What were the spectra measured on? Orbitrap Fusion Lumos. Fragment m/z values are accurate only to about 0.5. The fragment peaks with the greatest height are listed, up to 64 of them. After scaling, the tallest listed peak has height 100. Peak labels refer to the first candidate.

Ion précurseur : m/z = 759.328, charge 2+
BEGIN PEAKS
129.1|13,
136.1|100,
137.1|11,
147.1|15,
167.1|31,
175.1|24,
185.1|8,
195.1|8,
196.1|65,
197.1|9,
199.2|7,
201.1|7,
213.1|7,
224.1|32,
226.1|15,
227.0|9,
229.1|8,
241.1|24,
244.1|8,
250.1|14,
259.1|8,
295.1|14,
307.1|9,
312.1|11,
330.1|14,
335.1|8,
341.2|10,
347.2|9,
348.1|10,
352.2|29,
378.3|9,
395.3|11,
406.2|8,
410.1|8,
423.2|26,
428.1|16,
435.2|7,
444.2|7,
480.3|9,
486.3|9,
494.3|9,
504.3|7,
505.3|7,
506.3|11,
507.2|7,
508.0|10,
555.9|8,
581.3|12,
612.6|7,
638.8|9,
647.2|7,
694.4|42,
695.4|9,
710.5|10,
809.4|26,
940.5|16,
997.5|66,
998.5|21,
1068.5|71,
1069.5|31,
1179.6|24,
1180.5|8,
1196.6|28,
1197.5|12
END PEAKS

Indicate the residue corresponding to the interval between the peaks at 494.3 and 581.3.
The gap comes to 87.0. The residue that fits is serine (S), residue mass 87.0.

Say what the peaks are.
175.1 y1, 347.2 y3, 494.3 y4, 581.3 y5, 694.4 y6, 809.4 y7, 940.5 y8, 997.5 y9, 1068.5 y10, 1196.6 y11, 647.2 y12^2, 259.1 y2-17, 330.1 y3-17, 1179.6 y11-17, 224.1 b3-98, 352.2 b4-98, 423.2 b5-98, 504.3 b5-17, 480.3 b6-98, 710.5 precursor-98^2, 695.4 y6 13C, 998.5 y9 13C, 1069.5 y10 13C, 1180.5 y11-17 13C, 1197.5 y11 13C

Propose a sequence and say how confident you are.
GS[Phospho]PQAGMDLSFATR
Probability: 0.99